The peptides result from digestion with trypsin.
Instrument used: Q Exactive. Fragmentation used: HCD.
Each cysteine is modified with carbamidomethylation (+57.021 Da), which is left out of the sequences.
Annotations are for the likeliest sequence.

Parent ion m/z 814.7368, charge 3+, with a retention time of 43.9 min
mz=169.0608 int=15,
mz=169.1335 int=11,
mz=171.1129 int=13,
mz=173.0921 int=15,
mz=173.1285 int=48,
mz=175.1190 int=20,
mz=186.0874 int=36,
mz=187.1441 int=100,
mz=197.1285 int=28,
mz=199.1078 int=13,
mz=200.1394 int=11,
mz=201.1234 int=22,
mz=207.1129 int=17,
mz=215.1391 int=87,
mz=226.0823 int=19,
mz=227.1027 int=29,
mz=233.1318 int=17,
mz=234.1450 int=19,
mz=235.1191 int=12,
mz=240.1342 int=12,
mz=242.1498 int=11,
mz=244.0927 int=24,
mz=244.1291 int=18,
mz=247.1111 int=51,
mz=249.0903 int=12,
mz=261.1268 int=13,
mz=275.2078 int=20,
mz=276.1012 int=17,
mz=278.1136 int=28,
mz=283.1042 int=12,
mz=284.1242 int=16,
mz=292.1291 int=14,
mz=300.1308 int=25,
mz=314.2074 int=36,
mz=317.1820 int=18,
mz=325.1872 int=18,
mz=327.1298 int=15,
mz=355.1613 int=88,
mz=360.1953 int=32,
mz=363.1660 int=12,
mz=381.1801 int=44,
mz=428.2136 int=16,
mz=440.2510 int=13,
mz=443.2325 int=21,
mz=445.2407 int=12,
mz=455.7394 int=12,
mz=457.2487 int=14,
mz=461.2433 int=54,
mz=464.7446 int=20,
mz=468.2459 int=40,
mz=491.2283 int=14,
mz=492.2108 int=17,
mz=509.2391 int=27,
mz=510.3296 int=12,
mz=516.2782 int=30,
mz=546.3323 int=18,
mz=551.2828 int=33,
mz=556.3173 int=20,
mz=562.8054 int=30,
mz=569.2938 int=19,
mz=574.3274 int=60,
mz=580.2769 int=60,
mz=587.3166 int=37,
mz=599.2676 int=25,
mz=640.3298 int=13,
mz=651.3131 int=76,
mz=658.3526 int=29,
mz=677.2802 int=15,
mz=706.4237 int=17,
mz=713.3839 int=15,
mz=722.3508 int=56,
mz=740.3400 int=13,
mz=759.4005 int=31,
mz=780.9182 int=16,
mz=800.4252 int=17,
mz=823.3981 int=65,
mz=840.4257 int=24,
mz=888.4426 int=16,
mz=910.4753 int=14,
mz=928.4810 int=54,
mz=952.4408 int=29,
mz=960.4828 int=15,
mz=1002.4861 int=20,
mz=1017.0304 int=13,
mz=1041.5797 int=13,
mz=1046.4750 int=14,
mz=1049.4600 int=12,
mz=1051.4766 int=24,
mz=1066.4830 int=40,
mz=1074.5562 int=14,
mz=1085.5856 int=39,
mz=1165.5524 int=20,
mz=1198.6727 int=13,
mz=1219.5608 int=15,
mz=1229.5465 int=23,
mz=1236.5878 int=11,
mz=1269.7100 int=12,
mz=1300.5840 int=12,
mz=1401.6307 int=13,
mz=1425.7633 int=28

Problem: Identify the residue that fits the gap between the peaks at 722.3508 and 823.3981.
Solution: Difference 101.0473, in line with threonine (T) (residue mass 101.0477).

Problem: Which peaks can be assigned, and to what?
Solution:
m/z 173.0921: TA internal
m/z 187.1441: a2
m/z 197.1285: b2-H2O
m/z 199.1078: PE-CO internal
m/z 215.1391: b2
m/z 226.0823: NE-H2O internal
m/z 227.1027: PE internal
m/z 233.1318: M[Oxidation]L-CO internal
m/z 234.1450: y2
m/z 242.1498: QI internal
m/z 244.0927: NE internal
m/z 244.1291: TAA internal
m/z 247.1111: VM[Oxidation] internal
m/z 261.1268: M[Oxidation]L internal
m/z 276.1012: QM[Oxidation] internal
m/z 278.1136: YN internal
m/z 314.2074: b3
m/z 317.1820: y3-CH4SO
m/z 355.1613: PEQ internal
m/z 360.1953: IVM[Oxidation] internal
m/z 363.1660: y3-H2O
m/z 381.1801: y3
m/z 443.2325: b4-H2O
m/z 445.2407: y4-CH4SO
m/z 457.2487: VM[Oxidation]LP internal
m/z 461.2433: b4
m/z 468.2459: LPEQ internal
m/z 491.2283: y4-H2O
m/z 492.2108: y4-NH3
m/z 509.2391: y4
m/z 510.3296: b5-CH4SO
m/z 516.2782: y5-CH4SO
m/z 546.3323: a5
m/z 556.3173: b5-H2O
m/z 569.2938: PEQIT internal
m/z 574.3274: b5
m/z 580.2769: y5
m/z 587.3166: y6-CH4SO
m/z 640.3298: PEQITA internal
m/z 651.3131: y6
m/z 658.3526: y7-CH4SO
m/z 722.3508: y7
m/z 759.4005: y8-CH4SO
m/z 800.4252: b7
m/z 823.3981: y8
m/z 888.4426: y9-CH4SO
m/z 910.4753: b8-H2O
m/z 928.4810: b8
m/z 952.4408: y9
m/z 1002.4861: y10-CH4SO
m/z 1049.4600: y10-NH3
m/z 1066.4830: y10
m/z 1165.5524: y11-CH4SO
m/z 1229.5465: y11
m/z 1236.5878: y12-CH4SO
m/z 1300.5840: y12
m/z 1401.6307: y13

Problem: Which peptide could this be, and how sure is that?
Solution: TIVM[Oxidation]LPEQITAYNETAAAQM[Oxidation]SK (secure)

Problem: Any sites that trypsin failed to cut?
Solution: No missed cleavages.

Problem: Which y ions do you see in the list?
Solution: y2, y3, y4, y5, y6, y7, y8, y9, y10, y11, y12 and y13.

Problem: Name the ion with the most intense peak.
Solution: Peak m/z 187.1441 -> a2: the first 2 residues (TI), charge 1+, minus CO.

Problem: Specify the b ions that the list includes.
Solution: b2, b3, b4, b5, b7 and b8.